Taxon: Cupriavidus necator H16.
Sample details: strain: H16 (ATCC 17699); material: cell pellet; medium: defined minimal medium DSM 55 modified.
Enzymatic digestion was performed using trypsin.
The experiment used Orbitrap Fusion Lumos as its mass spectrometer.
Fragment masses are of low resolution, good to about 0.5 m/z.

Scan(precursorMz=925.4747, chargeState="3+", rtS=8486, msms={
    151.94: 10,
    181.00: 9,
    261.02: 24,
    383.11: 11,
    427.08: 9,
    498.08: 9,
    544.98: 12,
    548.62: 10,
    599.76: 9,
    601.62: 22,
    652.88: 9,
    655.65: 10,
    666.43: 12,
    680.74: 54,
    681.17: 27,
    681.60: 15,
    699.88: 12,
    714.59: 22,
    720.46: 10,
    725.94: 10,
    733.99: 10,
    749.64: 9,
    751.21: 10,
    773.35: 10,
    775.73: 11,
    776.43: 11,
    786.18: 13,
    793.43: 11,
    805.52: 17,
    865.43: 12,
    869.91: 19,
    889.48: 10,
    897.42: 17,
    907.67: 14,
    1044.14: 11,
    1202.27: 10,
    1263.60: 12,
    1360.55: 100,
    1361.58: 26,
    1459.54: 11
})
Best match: LM[Oxidation]EGLSEPTNNLVPPTLFGYNPNLK 90%
Mods: oxidation on M2 | Backbone bonds with an ion: 6 of 24 | Protein's organism: Cupriavidus necator | Neutral mass: 2773.402 Da | Residues whose order the peaks leave open: L1-M2, E3-E7, P8-N11, P15-K25
Ions assigned: b2 = 261.02 | y12^2 = 680.74 | b7 = 776.43 | b11 = 1202.27 | y11 = 1263.60 | y12 = 1360.55 | y12 M+1 = 1361.58 | y13 = 1459.54